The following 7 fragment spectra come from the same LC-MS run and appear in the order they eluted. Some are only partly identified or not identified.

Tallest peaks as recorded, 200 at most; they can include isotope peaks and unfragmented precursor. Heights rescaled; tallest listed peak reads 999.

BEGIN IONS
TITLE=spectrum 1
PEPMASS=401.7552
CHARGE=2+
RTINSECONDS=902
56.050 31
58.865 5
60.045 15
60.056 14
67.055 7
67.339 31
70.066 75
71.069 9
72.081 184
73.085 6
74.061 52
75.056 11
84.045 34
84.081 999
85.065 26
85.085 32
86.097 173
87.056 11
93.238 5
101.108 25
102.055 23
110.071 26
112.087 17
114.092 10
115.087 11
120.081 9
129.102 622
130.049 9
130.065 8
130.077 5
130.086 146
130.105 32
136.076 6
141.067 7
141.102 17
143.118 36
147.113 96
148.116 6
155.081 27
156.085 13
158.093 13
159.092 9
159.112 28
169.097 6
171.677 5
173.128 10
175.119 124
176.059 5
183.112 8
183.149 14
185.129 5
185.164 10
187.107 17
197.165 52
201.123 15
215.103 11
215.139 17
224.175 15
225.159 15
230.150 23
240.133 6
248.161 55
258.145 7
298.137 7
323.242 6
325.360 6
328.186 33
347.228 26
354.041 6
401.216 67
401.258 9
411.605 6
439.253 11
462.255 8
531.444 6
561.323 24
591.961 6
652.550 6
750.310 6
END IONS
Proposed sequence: KLVDVTK
How sure: 75%
Measured neutral mass: 801.496 Da
Peak annotations: 147.113: y1, 248.161: y2, 347.228: y3, 462.255: y4, 561.323: y5, 129.102: y1-H2O, 130.086: y1-NH3, 230.150: y2-H2O, 224.175: b2-H2O, 225.159: b2-NH3, 323.242: b3-H2O, 439.253: b4-NH3, 101.108: a1, 328.186: LVD internal, 72.081: imm. V, 74.061: imm. T, 84.081: imm. K-NH3, 86.097: imm. L/I, 73.085: imm. V M+1, 85.085: imm. K-NH3 M+1, 148.116: y1 M+1

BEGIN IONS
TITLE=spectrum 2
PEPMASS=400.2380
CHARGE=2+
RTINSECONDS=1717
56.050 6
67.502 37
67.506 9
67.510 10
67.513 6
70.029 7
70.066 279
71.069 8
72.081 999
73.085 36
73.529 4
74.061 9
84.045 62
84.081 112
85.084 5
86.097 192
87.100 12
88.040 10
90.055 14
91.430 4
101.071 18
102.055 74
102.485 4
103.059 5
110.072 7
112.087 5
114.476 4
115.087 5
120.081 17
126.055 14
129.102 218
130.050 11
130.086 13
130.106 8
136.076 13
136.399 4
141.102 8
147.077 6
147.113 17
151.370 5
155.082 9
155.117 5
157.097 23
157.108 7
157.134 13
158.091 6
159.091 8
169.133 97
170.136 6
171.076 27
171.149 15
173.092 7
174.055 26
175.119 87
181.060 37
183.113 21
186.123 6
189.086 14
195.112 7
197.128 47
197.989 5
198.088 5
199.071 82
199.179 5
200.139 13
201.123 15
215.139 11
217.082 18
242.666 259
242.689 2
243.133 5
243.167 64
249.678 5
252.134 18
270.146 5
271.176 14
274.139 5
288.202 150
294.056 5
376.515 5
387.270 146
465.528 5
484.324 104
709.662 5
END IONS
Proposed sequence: ESVPVLR
How sure: 80%
Measured neutral mass: 798.461 Da
Peak annotations: 175.119: y1, 288.202: y2, 387.270: y3, 484.324: y4, 242.666: y4^2, 217.082: b2, 157.108: y1-H2O, 158.091: y1-NH3, 271.176: y2-NH3, 199.071: b2-H2O, 102.055: a1, 189.086: a2, 169.133: VP-CO internal, 197.128: VP internal, 70.066: imm. P, 72.081: imm. V, 84.045: imm. E-H2O, 86.097: imm. L/I, 112.087: imm. R-NH3, 71.069: imm. P M+1, 73.085: imm. V M+1, 87.100: imm. L/I M+1, 103.059: a1 M+1, 170.136: VP-CO internal M+1, 243.167: y4^2 M+1

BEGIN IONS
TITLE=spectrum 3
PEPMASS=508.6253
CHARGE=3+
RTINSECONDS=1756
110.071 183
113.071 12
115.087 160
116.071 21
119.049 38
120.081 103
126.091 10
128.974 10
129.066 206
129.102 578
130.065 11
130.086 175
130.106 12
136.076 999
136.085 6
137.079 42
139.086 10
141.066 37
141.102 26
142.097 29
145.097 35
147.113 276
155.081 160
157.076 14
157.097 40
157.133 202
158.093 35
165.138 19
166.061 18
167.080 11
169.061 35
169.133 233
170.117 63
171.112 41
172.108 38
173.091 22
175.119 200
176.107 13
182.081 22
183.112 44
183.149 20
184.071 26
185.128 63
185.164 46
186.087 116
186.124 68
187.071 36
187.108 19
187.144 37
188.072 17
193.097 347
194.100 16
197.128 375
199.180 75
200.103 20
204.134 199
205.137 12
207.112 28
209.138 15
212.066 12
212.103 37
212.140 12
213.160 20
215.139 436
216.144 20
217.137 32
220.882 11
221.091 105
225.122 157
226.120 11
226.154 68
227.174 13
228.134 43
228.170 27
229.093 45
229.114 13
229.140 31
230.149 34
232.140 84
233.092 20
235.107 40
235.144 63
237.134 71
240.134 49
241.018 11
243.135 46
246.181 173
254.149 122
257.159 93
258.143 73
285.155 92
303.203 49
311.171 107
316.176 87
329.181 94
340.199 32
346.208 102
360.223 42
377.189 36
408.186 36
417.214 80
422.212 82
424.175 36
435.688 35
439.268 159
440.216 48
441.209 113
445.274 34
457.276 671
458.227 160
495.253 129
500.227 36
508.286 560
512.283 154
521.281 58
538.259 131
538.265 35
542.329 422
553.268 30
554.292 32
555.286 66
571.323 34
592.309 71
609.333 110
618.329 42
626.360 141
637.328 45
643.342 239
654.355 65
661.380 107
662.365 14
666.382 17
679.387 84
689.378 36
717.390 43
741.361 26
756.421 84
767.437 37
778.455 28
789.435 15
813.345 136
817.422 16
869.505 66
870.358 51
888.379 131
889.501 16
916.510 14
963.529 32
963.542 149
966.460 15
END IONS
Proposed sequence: no peptide assigned
Measured neutral mass: 1522.854 Da
Several fragments fit a peptide of similar m/z: EIGYVGQVHPVAQK (3+), giving 147.113: y1, 243.135: b2, 346.208: y3, 445.274: y4, 542.329: y5, 679.387: y6, 778.455: y7, 963.542: y9

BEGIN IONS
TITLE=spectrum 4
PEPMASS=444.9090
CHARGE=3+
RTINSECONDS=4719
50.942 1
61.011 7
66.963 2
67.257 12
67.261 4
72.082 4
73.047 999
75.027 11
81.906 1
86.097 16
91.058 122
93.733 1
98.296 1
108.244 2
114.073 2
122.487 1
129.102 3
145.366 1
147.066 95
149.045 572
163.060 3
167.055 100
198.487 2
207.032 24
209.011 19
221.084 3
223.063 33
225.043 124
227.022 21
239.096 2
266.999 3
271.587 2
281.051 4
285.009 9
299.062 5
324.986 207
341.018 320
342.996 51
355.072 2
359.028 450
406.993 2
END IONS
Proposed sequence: no confident match
Measured neutral mass: 1331.705 Da

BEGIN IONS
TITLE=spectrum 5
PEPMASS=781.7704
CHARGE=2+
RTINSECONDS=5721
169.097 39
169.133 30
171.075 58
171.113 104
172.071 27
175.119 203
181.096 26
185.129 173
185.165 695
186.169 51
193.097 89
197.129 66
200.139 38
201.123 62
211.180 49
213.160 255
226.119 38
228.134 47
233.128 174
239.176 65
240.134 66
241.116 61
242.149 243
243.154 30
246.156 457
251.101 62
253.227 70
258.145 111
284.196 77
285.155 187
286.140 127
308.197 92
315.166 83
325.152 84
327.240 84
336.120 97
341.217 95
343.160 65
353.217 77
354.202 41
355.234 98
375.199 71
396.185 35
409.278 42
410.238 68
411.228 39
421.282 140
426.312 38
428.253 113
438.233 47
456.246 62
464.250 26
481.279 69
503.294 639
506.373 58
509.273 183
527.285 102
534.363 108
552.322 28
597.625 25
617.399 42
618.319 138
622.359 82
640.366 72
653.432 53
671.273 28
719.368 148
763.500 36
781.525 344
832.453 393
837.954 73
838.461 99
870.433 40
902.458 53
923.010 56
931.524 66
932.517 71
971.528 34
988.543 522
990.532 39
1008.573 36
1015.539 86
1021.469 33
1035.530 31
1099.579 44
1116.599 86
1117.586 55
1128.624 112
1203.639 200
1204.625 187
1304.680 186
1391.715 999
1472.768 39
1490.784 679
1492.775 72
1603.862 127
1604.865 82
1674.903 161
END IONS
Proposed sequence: no peptide assigned
Measured neutral mass: 1561.526 Da

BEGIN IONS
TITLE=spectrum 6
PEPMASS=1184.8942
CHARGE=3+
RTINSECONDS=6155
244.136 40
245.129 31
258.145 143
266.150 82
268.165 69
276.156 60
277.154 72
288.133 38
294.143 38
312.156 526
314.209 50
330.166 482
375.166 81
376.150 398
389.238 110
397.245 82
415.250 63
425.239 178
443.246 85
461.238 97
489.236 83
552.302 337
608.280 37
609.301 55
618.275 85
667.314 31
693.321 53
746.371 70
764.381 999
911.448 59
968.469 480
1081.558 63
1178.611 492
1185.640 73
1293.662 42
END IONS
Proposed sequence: IESLIDSGTFVEYDKDMTSENPLGFPDYLEK
How sure: 90%
Measured neutral mass: 3551.661 Da
Peak annotations: 276.156: y2, 389.238: y3, 552.302: y4, 764.381: y6, 911.448: y7, 968.469: y8, 1081.558: y9, 1178.611: y10, 330.166: b3, 443.246: b4, 258.145: y2-H2O, 746.371: y6-H2O, 312.156: b3-H2O, 425.239: b4-H2O, 245.129: FP internal, 268.165: PLG internal, 277.154: YL internal, 314.209: SLI internal, 375.166: KDM internal, 376.150: PDY internal, 489.236: PDYL internal, 618.275: PDYLE internal

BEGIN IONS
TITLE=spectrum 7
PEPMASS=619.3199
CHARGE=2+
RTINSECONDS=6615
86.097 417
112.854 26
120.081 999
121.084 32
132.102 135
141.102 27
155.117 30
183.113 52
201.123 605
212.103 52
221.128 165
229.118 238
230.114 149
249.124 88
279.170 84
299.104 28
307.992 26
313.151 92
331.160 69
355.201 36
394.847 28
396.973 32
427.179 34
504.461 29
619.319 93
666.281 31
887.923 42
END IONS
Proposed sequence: DLESAITQTFL
How sure: 40%
Measured neutral mass: 1236.625 Da
Peak annotations: 132.102: y1, 279.170: y2, 229.118: b2, 427.179: b4-H2O, 201.123: a2, 619.319: p^2, 212.103: TQ-H2O internal, 221.128: TF-CO internal, 230.114: TQ internal, 249.124: TF internal, 313.151: TQT-H2O internal, 331.160: TQT internal, 86.097: imm. L/I, 120.081: imm. F, 121.084: imm. F M+1

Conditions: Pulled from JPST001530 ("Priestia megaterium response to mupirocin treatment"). Species of origin: Priestia megaterium NBRC 15308 = ATCC 14581. Conditions of this sample: strain: NBRC 15308 (ATCC 14581). The proteins were cleaved with trypsin. Instrument = Q Exactive.